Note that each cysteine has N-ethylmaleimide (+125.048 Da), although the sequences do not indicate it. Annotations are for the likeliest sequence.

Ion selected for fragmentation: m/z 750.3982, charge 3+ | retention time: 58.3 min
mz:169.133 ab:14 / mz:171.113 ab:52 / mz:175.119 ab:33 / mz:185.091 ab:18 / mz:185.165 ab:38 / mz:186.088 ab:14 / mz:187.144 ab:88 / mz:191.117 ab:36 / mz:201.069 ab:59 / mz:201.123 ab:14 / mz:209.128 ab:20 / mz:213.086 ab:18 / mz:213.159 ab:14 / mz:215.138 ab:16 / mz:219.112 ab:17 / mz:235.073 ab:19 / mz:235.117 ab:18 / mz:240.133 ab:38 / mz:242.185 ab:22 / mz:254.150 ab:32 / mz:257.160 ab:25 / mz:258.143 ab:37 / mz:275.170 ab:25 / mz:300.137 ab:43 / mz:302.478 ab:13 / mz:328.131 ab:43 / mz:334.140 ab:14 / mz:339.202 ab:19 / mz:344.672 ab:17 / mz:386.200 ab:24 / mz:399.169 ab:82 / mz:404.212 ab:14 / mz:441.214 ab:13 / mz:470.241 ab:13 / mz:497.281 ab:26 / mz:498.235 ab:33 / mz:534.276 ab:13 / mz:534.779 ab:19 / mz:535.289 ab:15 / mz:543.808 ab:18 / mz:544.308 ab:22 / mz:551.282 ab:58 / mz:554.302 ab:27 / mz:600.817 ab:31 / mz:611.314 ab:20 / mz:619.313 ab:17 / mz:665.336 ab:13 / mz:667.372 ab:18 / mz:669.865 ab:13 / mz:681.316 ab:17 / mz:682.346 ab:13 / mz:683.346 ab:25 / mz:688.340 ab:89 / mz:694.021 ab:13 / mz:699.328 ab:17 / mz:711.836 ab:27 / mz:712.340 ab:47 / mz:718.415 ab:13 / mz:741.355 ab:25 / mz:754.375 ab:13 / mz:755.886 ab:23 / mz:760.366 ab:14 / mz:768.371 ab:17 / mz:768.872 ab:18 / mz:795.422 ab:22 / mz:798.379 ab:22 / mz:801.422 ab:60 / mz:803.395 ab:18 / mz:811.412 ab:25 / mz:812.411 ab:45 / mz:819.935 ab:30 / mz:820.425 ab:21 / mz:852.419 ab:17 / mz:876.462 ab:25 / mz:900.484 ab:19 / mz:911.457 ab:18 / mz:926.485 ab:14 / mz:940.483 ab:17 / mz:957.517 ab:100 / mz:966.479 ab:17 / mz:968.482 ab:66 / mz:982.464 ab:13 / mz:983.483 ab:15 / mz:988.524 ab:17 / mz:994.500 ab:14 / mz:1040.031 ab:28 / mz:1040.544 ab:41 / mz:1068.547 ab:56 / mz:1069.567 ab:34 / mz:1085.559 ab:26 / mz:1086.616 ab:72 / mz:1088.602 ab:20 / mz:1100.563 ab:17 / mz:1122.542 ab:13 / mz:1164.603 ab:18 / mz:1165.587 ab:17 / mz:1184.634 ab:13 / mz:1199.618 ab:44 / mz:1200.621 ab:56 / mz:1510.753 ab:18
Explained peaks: 275.17: y2 +QK; 404.21: y3 +E; 551.28: y4 +F; 688.34: y5 +H; 344.67: y5^2+; 801.42: y6 +I; 900.48: y7 +V; 957.52: y8 +G; 1085.56: y9 +Q; 1184.63: y10 +V; 669.87: y12^2+ +GP; 1510.75: y14 +GD; 755.89: y14^2+; 819.94: y15^2+ +K; 876.46: y16^2+ +L; 1040.03: y18^2+ +CV; 171.11: b2 +AV; 399.17: b3 +C; 498.24: b4 +V; 611.31: b5 +L; 911.46: b8 +KGD; 968.48: b9 +G; 1164.60: b11 +PV; 257.16: y2-H2O; 258.14: y2-NH3; 386.20: y3-H2O; 940.48: y8-NH3; 1068.55: y9-NH3; 534.28: y9-H2O^2+; 534.78: y9-NH3^2+; 811.41: y15-NH3^2+; 470.24: a4; 254.15: internal GPV; 441.21: internal CVL; 497.28: internal VIHF
Sequence: AVCVLKGDGPVQGVIHFEQK (very strong)
PTMs: only the fixed ones; Calculated mass: 2248.1674 Da; Backbone bonds with an ion: 16 of 19; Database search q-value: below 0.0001

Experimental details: Sample source (organism): Rattus norvegicus. Mitochondria isolated from perfused hearts; proteins briefly run into SDS-PAGE, single band excised, trypsin digested; label-free LC-MS/MS on Q Exactive HF. The sample: material: cardiac mitochondria; treatment: ex vivo ischemia-reperfusion; medium: hyperglycemic Krebs-Henseleit buffer. Digestion was done with trypsin. Acquisition was done on Q Exactive HF.